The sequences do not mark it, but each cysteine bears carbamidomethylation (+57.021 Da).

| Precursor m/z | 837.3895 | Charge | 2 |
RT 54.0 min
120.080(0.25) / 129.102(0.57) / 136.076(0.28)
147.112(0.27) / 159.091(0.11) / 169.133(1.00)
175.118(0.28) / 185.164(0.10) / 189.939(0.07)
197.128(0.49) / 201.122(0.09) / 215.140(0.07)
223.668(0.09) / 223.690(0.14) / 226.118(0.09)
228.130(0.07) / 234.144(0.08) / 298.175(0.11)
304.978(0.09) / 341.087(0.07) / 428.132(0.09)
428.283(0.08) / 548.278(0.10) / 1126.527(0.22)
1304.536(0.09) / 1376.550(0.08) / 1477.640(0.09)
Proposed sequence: PVTSYSNTFEWQSK
Estimated confidence: probable
Other possibilities: none found
Theoretical neutral mass: 1672.7733 Da; Explained intensity: 73%; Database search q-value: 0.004; Measured neutral mass: 1672.764 Da
Matched peaks: 169.13 is a(2); 129.10 is y(1)-H2O; 197.13 is b(2); 136.08 is Imm-Y; 147.11 is y(1); 120.08 is Imm-F; 1126.53 is b(10); 159.09 is Imm-W; 298.18 is b(3); 548.28 is b(5); 1477.64 is y(12); 201.12 is internal-VT; 234.14 is y(2)

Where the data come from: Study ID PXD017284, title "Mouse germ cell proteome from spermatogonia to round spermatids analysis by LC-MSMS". The sample was sourced from Mus musculus. Sample details: material: male germ cells; fraction: fraction 4. Digestion was done with trypsin. The spectra come from Q Exactive HF, and fragmentation was by HCD.